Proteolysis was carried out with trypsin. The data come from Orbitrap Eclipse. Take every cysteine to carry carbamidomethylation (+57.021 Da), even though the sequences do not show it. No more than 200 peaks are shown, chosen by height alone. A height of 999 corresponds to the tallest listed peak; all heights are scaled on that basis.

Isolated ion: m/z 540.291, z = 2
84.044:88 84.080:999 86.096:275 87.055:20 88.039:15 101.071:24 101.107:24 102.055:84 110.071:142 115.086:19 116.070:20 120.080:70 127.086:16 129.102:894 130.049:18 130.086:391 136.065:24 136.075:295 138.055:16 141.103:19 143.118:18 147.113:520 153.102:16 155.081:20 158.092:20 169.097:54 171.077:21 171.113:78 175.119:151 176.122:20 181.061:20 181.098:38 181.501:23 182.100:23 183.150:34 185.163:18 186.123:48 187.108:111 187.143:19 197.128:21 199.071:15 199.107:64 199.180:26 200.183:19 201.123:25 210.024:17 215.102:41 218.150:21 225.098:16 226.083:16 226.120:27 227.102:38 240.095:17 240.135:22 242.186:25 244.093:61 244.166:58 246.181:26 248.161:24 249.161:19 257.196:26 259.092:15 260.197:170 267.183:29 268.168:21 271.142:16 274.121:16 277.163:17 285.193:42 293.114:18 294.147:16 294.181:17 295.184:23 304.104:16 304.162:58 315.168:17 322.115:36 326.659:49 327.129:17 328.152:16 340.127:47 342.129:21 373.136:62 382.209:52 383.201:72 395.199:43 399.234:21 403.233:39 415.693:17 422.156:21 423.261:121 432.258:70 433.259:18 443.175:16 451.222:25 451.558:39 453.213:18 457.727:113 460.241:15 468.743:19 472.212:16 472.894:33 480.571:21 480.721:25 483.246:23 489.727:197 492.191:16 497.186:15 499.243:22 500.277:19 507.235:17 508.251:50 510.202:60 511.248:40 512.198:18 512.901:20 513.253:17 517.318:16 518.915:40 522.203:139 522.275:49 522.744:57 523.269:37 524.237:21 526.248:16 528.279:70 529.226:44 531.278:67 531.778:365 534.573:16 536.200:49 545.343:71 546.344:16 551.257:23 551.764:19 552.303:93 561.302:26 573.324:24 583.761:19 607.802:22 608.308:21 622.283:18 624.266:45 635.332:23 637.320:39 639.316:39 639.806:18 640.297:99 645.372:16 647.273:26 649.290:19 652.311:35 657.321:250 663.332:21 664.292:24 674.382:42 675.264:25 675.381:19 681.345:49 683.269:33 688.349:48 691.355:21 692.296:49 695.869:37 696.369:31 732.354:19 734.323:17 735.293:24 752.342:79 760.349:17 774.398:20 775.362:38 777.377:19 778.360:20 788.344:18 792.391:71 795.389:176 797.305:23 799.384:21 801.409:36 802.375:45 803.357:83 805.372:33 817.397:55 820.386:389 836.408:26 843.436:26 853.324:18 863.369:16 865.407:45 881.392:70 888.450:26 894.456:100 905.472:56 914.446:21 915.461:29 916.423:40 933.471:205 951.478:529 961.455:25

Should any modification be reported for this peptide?
None.

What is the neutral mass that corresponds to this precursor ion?
It comes to 1078.567 Da, via (m/z − 1.00728) × 2.

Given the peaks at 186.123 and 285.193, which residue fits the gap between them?
The spacing comes out at 99.070. That corresponds to valine (V), residue mass 99.068.

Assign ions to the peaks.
{"147.113": "y1", "260.197": "y2", "423.261": "y3", "552.303": "y4", "681.345": "y5", "795.389": "y6", "894.456": "y7", "951.478": "y8", "186.123": "b2", "285.193": "b3", "399.234": "b4", "528.279": "b5", "657.321": "b6", "820.386": "b7", "933.471": "b8", "129.102": "y1-H2O", "130.086": "y1-NH3", "242.186": "y2-H2O", "663.332": "y5-H2O", "777.377": "y6-H2O", "778.360": "y6-NH3", "169.097": "b2-NH3", "267.183": "b3-H2O", "268.168": "b3-NH3", "382.209": "b4-NH3", "511.248": "b5-NH3", "639.316": "b6-H2O", "640.297": "b6-NH3", "802.375": "b7-H2O", "803.357": "b7-NH3", "915.461": "b8-H2O", "101.107": "a1", "257.196": "a3", "792.391": "a7", "905.472": "a8", "531.778": "precursor-NH3++", "226.083": "int NE-H2O", "244.093": "int NE", "259.092": "int EE", "271.142": "int GVN", "293.114": "int EY", "373.136": "int NEE", "422.156": "int EEY", "536.200": "int NEEY", "84.044": "E-H2O immonium", "84.080": "K-NH3 immonium", "86.096": "L/I immonium", "87.055": "N immonium", "102.055": "E immonium", "136.075": "Y immonium"}

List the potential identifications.
KGVNEEYLK (99%)

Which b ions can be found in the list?
b2, b3, b4, b5, b6, b7 and b8.

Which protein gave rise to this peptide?
Tic22-like family protein (KIW84_012783, A0A9D5BIU7, Pisum sativum), residues 412 to 420.

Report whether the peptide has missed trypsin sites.
1 (after K1).

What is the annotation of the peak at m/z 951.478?
The ion y8 accounts for m/z 951.478: the last 8 residues (GVNEEYLK), charge 1+.